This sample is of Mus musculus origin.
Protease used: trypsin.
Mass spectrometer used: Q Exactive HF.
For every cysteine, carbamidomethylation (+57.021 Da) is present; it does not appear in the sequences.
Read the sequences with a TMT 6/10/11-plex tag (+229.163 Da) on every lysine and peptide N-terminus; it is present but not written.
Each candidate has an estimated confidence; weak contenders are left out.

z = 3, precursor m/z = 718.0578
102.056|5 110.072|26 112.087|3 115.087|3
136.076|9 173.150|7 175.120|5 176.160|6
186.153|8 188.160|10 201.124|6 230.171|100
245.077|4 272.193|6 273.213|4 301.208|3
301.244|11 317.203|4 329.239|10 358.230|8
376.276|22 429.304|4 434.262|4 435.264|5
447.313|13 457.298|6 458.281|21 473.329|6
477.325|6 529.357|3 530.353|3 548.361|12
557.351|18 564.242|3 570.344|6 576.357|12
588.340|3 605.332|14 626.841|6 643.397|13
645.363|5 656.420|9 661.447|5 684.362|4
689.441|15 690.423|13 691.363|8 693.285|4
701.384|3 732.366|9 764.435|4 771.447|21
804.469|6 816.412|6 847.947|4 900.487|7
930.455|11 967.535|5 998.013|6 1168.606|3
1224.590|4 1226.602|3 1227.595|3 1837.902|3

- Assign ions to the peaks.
  y1 (376.276), y2 (447.313), y3 (576.357), y4 (689.441), y5 (804.469), y6 (967.535), y8++ (626.841), y9++ (691.363), y12++ (847.947), b1 (329.239), b2 (458.281), b3 (557.351), b4 (656.420), b5 (771.447), b6 (900.487), b10++ (732.366), y2-H2O (429.304), b8-NH3 (1168.606), a1 (301.244), a3 (529.357), internal ERYD (564.242), E immonium (102.056), R-NH3 immonium (112.087), Y immonium (136.076), cleaved tag (230.171)

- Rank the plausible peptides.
  * VEVVDEERYDIEAK | 99%

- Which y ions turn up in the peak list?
  y1, y2, y3, y4, y5, y6, y8, y9 and y12.

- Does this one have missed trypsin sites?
  Uncut after R8; total 1.